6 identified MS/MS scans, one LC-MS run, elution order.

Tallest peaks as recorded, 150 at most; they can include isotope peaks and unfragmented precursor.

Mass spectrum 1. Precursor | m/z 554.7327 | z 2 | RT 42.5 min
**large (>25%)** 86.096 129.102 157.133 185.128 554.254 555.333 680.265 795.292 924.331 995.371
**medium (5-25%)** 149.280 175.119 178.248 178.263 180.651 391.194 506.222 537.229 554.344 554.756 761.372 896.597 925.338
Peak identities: 924.331 y7+; 795.292 y6+; 995.371 y8+; 157.133 a2+; 185.128 b2+; 86.096 imm(L/I); 680.265 y5+; 925.338 y7+ M+1; 506.222 y4+; 391.194 y3+; 175.119 y1+
Possible identities:
* LAEDC[+71.0371]DSER, probability 0.90
Observed mass: 1107.451 Da

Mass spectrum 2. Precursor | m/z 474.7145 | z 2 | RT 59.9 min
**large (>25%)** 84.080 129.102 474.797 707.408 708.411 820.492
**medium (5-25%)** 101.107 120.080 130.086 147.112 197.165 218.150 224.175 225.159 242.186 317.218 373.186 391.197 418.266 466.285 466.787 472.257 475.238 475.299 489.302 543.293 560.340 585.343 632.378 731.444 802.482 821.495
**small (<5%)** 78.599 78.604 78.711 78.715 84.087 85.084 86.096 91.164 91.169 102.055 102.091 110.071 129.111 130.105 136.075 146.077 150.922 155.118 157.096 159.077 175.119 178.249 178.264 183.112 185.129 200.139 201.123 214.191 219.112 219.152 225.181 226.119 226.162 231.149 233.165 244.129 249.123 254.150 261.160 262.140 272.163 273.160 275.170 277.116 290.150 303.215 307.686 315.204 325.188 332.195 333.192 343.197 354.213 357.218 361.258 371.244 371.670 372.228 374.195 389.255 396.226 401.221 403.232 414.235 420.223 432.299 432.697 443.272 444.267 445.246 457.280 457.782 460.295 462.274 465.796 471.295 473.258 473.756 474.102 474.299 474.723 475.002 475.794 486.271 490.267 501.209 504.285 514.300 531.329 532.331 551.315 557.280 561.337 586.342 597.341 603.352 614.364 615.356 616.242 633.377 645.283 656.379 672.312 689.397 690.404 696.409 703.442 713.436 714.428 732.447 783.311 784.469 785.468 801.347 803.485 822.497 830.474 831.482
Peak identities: 129.102 y1-H2O+; 84.080 imm(K-NH3); 147.112 y1+; 130.086 y1-NH3+; 120.080 imm(F); 101.107 imm(K); 249.123 a2+; 130.105 y1-H2O+ M+1; 672.312 y5+; 420.223 y3+; 110.071 imm(H); 801.347 y6+; 85.084 imm(K-NH3) M+1; 557.280 y4+; 333.192 y2+; 277.116 b2+; 102.055 imm(E); 616.242 b5+
Possible identities:
* FEDHSWK, probability 0.90
Molecular formula: C44H57N11O13
Precursor error: +0.8 ppm
Observed mass: 947.414 Da
Cleavage: one end was not made by the enzyme

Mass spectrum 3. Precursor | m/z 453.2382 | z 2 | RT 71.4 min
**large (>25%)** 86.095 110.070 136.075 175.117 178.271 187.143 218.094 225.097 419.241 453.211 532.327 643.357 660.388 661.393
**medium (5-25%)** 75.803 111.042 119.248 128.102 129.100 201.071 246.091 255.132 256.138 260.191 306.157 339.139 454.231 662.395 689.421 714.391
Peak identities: 660.388 y5+; 532.327 y4+; 218.094 a2+; 86.095 imm(L/I); 175.117 y1+; 661.393 y5+ M+1; 419.241 y3+; 643.357 y5-NH3+; 306.157 y2+; 662.395 y5+ M+2; 246.091 b2+
Possible identities:
* AC[+71.0371]QLIMR, probability 0.90
Observed mass: 904.462 Da

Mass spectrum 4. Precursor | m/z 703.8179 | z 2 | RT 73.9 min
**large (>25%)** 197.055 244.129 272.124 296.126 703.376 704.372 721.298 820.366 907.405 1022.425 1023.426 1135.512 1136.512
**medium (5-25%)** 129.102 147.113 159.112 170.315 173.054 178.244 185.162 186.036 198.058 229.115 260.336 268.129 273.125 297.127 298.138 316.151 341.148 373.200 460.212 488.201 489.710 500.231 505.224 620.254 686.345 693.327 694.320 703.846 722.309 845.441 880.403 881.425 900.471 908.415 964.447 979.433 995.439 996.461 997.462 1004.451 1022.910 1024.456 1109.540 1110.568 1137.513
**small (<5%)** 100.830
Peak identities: 1022.425 y9+; 272.124 b3+; 1135.512 y10+; 907.405 y8+; 721.298 y6+; 1023.426 y9+ M+1; 1136.512 y10+ M+1; 244.129 a3+; 820.366 y7+; 620.254 y5+; 908.415 y8+ M+1; 505.224 y4+; 173.054 b2+; 488.201 y4-NH3+; 273.125 b3+ M+1; 147.113 y1+; 500.231 b5+; 1137.513 y10+ M+2; 298.138 LDS-H2O internal; 316.151 LDS internal; 129.102 y1-H2O+
Possible identities:
* DGVLDSVTDQDS(fo)K, probability 0.90
Molecular formula: C56H91N15O27
Precursor error: +0.3 ppm
Observed mass: 1405.621 Da

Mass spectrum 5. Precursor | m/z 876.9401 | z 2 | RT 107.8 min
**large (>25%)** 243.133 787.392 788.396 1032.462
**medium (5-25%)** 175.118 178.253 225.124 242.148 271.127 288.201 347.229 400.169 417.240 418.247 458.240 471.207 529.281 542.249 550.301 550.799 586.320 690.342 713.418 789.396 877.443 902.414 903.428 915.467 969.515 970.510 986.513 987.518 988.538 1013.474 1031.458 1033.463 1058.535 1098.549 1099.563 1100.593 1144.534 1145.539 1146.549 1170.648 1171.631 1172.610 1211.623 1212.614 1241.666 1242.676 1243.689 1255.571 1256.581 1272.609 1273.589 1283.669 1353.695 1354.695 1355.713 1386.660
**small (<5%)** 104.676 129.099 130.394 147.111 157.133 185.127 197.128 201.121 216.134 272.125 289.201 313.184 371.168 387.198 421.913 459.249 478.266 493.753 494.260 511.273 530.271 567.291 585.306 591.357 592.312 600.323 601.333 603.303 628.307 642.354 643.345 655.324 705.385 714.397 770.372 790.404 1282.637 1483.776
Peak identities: 243.133 a2+; 1145.539 b10-H2O+ M+1; 1144.534 b10-H2O+; 400.169 b3+; 471.207 b4+; 1098.549 y9+; 1211.623 y10+; 271.127 b2+; 542.249 b5+; 1146.549 b10-H2O+ M+2; 969.515 y8+; 970.510 y8+ M+1; 1354.695 y12+ M+1; 1353.695 y12+; 347.229 y3+; 591.357 y5+; 655.324 b6+; 705.385 y6+; 478.266 y4+; 147.111 y1+
Possible identities:
* (ac)-DIEAALETYNLMSLK, probability 0.90
Molecular formula: C77H125N17O27S
Precursor error: +0.3 ppm
Observed mass: 1751.866 Da

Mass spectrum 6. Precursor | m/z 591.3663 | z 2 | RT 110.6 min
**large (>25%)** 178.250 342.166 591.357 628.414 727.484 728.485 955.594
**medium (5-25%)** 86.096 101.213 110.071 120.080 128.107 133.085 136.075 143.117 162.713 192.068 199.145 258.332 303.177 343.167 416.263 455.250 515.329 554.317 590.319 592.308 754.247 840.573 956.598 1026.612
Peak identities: 342.166 b3+; 628.414 y6+; 955.594 y9+; 727.484 y7+; 728.485 y7+ M+1; 455.250 b4+; 128.107 a1+; 515.329 y5+; 86.096 imm(L/I); 956.598 y9+ M+1; 554.317 b5+; 199.145 a2+; 840.573 y8+; 303.177 y3+; 416.263 y4+; 343.167 b3+ M+1
Possible identities:
* (ac)-IADIVLVLGAR, probability 0.90
Molecular formula: C54H96N14O15
Precursor error: +0.1 ppm
Observed mass: 1180.718 Da

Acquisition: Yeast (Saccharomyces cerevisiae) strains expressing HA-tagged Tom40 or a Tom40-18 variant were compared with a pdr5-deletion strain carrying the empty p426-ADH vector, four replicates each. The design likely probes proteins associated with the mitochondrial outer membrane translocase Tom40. Recorded for this sample: organism: Saccharomyces cerevisiae. The digestion used trypsin. Peptide fragmentation: HCD.